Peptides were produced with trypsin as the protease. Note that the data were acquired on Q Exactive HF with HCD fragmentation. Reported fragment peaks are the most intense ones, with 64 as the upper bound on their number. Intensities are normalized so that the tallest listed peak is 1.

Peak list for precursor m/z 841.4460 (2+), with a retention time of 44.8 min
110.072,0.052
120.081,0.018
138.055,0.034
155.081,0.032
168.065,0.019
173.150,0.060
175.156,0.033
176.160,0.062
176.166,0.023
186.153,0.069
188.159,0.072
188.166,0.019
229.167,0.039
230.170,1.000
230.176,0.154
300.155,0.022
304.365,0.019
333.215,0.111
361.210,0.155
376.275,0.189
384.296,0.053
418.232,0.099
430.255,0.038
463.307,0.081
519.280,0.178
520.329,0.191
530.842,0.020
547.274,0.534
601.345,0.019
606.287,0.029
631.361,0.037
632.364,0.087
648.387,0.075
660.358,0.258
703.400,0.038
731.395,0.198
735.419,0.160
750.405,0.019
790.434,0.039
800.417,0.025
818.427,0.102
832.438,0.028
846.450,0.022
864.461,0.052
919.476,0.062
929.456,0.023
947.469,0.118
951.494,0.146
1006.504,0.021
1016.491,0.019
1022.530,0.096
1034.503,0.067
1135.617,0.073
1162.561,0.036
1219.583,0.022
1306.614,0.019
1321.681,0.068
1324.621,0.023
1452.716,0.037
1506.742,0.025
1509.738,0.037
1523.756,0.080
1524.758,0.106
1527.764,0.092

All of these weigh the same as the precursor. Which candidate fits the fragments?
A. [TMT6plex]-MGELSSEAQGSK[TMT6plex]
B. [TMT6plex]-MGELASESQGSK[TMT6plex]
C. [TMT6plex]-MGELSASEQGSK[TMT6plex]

Answer: B
Matched b and y fragment ions: 15 for A, 21 for B and 17 for C.

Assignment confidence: firm, 99%
Matched peaks:
mz,ion
230.17,tag ion
300.16,internal-GEL
333.22,a1
361.21,b1
376.28,y1
418.23,b2
463.31,y2
519.28,a3
520.33,y3
547.27,b3
631.36,y4-NH3
632.36,a4
648.39,y4
660.36,b4
703.40,a5
731.40,b5
735.42,y5
790.43,a6
800.42,b6-H2O
818.43,b6
832.44,parent-H2O^2+
846.45,y6-H2O
864.46,y6
919.48,a7
929.46,b7-H2O
947.47,b7
951.49,y7
1006.50,a8
1016.49,b8-H2O
1022.53,y8
1034.50,b8
1135.62,y9
1162.56,b9
1219.58,b10
1306.61,b11
1321.68,y11